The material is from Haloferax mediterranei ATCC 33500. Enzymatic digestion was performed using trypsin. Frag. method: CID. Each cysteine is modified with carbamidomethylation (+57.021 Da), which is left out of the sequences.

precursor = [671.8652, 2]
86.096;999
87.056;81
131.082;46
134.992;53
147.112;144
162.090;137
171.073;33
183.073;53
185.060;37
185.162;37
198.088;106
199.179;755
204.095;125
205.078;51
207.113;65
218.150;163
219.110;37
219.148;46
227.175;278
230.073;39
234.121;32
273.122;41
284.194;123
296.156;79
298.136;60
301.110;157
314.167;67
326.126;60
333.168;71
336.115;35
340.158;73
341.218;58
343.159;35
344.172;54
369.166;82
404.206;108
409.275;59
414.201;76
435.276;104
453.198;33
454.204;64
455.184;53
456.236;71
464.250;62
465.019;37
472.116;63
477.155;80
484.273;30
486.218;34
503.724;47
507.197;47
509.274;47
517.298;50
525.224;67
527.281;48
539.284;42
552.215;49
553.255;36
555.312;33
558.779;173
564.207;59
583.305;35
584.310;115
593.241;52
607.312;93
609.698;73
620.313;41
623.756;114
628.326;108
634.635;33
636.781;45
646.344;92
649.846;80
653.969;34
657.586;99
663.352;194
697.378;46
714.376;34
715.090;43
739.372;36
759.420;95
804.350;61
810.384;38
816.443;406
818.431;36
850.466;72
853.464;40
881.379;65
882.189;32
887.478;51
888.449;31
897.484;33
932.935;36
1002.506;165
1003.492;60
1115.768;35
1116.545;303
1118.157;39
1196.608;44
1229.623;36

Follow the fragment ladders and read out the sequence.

Precursor m/z 671.8652 at 2+ works out to 1341.716 Da neutral mass.

y ladder, read from the C-terminal end, beginning with water plus a proton (19.018):
y1 147.112: +128.094 = K
y2 218.150: +71.038 = A
y4 404.206: +186.056 = a gap (could be A + D, or E + G, in either order)
y5 517.298: +113.092 = L/I
y6 646.344: +129.046 = E
y7 759.420: +113.076 = L/I
y8 816.443: +57.023 = G
y9 887.478: +71.035 = A
y10 1002.506: +115.028 = D
y11 1116.545: +114.039 = N
y12 1229.623: +113.078 = L/I
Subtracting the last y ion from MH+: 113.10 = L/I

b ions, from the N-terminus, starting at a proton (1.007):
b2 227.175: +226.168 = tentatively L/I + L/I
b3 341.218: +114.043 = N
b4 456.236: +115.018 = D
b5 527.281: +71.045 = A
b6 584.310: +57.029 = G
b7 697.378: +113.068 = L/I
b(n) 1196.608: +499.230 = residues not identified by this step
Spacing between the final b ion and MH+ minus water: 128.10 = K

These singly charged ions give only part of the sequence: LLNDAGLEL[186.056]AK. L is written for L/I.

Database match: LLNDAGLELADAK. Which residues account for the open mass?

AD weighs 186.064, for the gap of 186.056.
Calculated mass 1341.714 Da; observed 1341.716 Da.

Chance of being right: 99%
Ion assignments: y1 147.112; y2 218.150; y4 404.206; y5 517.298; y6 646.344; y7 759.420; y8 816.443; y9 887.478; y10 1002.506; y11 1116.545; y11++ 558.779; y12 1229.623; b2 227.175; b3 341.218; b4 456.236; b5 527.281; b6 584.310; b7 697.378; b12 1196.608; y6-H2O 628.326; b5-H2O 509.274; a2 199.179; precursor-NH3++ 663.352; internal LND 343.159; immonium L/I 86.096; immonium N 87.056